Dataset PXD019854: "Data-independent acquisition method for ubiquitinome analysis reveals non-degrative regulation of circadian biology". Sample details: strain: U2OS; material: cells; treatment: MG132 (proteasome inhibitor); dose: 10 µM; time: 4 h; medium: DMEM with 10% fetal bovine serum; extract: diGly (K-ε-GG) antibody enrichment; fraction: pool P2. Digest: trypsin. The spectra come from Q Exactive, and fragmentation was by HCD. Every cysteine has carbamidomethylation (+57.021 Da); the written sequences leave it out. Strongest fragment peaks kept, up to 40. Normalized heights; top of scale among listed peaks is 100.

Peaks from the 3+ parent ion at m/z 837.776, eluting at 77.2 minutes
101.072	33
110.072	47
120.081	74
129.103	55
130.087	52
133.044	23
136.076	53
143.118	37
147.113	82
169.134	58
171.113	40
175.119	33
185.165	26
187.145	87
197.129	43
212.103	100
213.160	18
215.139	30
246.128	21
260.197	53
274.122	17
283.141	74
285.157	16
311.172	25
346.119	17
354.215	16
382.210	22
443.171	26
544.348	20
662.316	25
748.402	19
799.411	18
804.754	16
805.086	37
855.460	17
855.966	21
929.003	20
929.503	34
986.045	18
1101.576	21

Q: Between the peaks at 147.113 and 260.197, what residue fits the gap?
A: The step is 113.084; leucine or isoleucine (L/I) has residue mass 113.084 and matches it.

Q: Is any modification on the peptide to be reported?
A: Yes: a diglycine remnant of ubiquitin on K11.

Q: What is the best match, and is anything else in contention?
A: VPNACLFTINK[+114.0429]EDHTLGNIIK
Certainty: 0.99

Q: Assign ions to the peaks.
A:
* 110.07 = imm(H)
* 120.08 = imm(F)
* 129.10 = y1-H2O
* 130.09 = y1-NH3
* 133.04 = imm(C(cam))
* 143.12 = int(LG-CO)
* 147.11 = y1
* 169.13 = a2
* 171.11 = int(LG)
* 187.15 = y3^2+
* 197.13 = b2
* 212.10 = int(PN)
* 215.14 = int(TI)
* 246.13 = int(CL-CO)
* 260.20 = y2
* 274.12 = int(CL)
* 283.14 = int(PNA)
* 285.16 = int(LGN)
* 311.17 = b3
* 346.12 = int(NAC)
* 354.22 = a4
* 382.21 = b4
* 443.17 = int(PNAC)
* 544.35 = y5
* 748.40 = y12^2+
* 804.75 = y20^3+
* 805.09 = y20^3+ isotope
* 855.46 = y14^2+
* 855.97 = y14^2+ isotope
* 929.00 = y15^2+
* 929.50 = y15^2+ isotope